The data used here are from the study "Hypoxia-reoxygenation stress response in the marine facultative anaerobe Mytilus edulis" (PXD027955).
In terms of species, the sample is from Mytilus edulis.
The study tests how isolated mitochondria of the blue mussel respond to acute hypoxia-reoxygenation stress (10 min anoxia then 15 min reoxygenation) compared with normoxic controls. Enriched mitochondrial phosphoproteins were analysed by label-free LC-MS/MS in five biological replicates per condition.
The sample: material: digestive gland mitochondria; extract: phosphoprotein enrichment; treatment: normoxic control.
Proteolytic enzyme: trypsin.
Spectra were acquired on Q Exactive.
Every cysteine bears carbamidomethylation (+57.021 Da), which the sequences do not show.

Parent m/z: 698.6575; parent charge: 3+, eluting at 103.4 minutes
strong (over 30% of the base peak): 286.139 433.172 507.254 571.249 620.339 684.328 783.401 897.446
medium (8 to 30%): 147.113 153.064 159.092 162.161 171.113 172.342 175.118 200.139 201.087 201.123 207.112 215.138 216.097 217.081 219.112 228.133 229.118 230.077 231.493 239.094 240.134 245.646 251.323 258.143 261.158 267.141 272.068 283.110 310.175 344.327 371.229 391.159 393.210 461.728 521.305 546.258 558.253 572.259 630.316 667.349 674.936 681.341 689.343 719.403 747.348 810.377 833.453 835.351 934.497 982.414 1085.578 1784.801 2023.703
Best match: IGDIM[+15.9949]SDSFNTNVLNM[+15.9949]YK (very high, 99%)
Elemental formula: C89H140N22O32S2
Precursor error: +2.9 ppm
Intensity explained: 58%
From protein: FARP2 (MEDL_32706, A0A8S3SE99)
Residues: 160-177
Organism: Mytilus edulis
Order taken from the database: I1-G2, I4-M5, S6-S8, N10-T11, N15-M16
Annotation: 684.33 y5 | 286.14 b3 | 620.34 y5-CH4SO | 571.25 y4 | 507.25 y4-CH4SO | 783.40 y6 | 897.45 y7 | 433.17 GDIM[+15.9949] internal | 310.18 y2 | 1784.80 b16 | 393.21 y3-CH4SO | 833.45 y7-CH4SO | 719.40 y6-CH4SO | 835.35 b8 | 934.50 y8-CH4SO | 171.11 b2 | 982.41 b9 | 630.32 y10²⁺ | 546.26 b5 | 258.14 a3 | 147.11 y1